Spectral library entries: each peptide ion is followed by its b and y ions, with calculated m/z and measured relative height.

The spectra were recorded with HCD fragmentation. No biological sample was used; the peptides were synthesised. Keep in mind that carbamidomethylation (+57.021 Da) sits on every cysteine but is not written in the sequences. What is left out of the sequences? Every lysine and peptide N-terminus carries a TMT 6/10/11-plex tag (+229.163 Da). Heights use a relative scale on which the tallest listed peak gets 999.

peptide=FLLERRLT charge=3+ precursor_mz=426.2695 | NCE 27
120.066	120	y1
233.150	20	y2
273.180	779	y4^2
337.701	20	y5^2
377.239	470	b1
389.251	70	y3
444.779	60	b5^2
450.785	60	y7^2
490.323	999	b2
522.829	80	b6^2
545.352	30	y4
603.407	240	b3
732.449	330	b4

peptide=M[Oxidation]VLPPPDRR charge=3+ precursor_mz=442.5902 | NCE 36
166.114	709	y2^2
175.119	689	y1
223.627	10	y3^2
272.154	60	y4^2
320.680	370	y5^2
331.220	370	y2
369.206	609	y6^2
377.206	490	b1
425.748	70	y7^2
446.247	40	y3
475.283	100	y8^2
476.274	999	b2
543.300	370	y4
589.358	470	b3
640.353	380	y5
737.405	240	y6
850.489	10	y7

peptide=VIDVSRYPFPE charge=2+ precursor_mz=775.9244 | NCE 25
245.113	619	y2
329.239	529	b1
442.323	240	b2
450.279	110	b6^2
489.234	140	y4
531.811	270	b7^2
557.350	999	b3
580.337	60	b8^2
652.298	110	y5
653.871	500	b9^2
656.418	100	b4
702.398	160	b10^2
743.450	50	b5
895.431	90	y7
899.551	90	b6
994.499	539	y8
1062.615	60	b7
1109.526	100	y9
1222.610	190	y10
1306.736	60	b9

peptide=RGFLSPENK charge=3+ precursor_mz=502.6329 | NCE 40
193.639	60	b1^2
222.150	130	b2^2
295.684	200	b3^2
352.226	170	b4^2
358.711	360	y4^2
376.276	430	y1
386.271	110	b1
395.742	330	b5^2
402.227	30	y5^2
443.293	30	b2
444.269	90	b6^2
490.319	999	y2
508.790	200	b7^2
565.811	90	b8^2
590.361	140	b3
619.361	649	y3
703.445	130	b4
716.414	599	y4
790.477	130	b5
803.446	100	y5
1016.573	40	b7
1120.620	20	y8
1130.616	30	b8

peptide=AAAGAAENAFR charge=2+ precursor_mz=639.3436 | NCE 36
175.119	999	y1
301.207	509	b1
322.187	100	y2
372.244	370	b2
393.224	210	y3
443.282	190	b3
500.303	230	b4
507.267	340	y4
571.340	569	b5
636.310	80	y5
642.377	400	b6
771.420	450	b7
835.406	230	y8
885.463	270	b8
906.443	160	y9
956.500	220	b9
977.480	340	y10
1103.568	90	b10

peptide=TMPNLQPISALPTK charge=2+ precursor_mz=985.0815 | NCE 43
331.218	859	b1
376.276	430	y1
462.258	669	b2
477.323	110	y2
559.311	30	b3
574.376	999	y3
673.354	410	b4
687.460	150	y4
786.438	190	b5
845.529	70	y6
914.497	230	b6
958.613	20	y7
1055.666	60	y8
1211.666	20	b9

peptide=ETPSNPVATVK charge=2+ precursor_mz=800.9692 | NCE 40
359.213	999	b1
376.276	649	y1
422.279	30	y6^2
460.260	719	b2
475.344	290	y2
576.392	360	y3
644.345	160	b4
647.429	380	y4
746.497	80	y5
758.388	599	b5
843.550	370	y6
855.441	80	b6
954.509	110	b7
957.593	30	y7
1025.547	80	b8
1141.678	70	y9

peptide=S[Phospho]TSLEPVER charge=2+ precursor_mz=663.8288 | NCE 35
175.119	999	y1
304.162	80	y2
397.169	220	b1
403.230	20	y3
498.216	20	b2
500.283	939	y4
585.248	30	b3
629.325	110	y5
698.332	50	b4
742.409	60	y6
827.375	250	b5
829.441	90	y7
930.489	130	y8
1023.496	20	b7
1152.539	20	b8

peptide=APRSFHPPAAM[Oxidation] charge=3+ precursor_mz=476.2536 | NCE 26
166.053	240	y1
237.090	90	y2
301.207	10	b1
405.180	30	y4
463.264	999	b6^2
502.233	240	y5
511.790	130	b7^2
560.317	40	b8^2
595.835	410	b9^2
631.354	649	b10^2
788.462	10	b5
925.521	60	b6

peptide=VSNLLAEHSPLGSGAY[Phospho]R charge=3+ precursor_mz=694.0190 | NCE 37
175.119	170	y1
329.239	100	b1
416.271	50	b2
418.149	30	y2
450.702	90	y8^2
489.186	20	y3
494.218	30	y9^2
530.314	350	b3
546.207	100	y4
547.314	420	b8^2
562.748	50	y10^2
590.830	330	b9^2
633.239	130	y5
639.356	40	b10^2
643.398	799	b4
690.261	470	y6
695.898	20	b11^2
724.409	10	b12^2
756.482	480	b5
803.345	190	y7
827.519	450	b6
900.398	999	y8
953.469	20	b16^2
956.561	859	b7
987.430	310	y9
1093.620	30	b8
1124.488	60	y10
1180.652	20	b9
1324.568	30	y12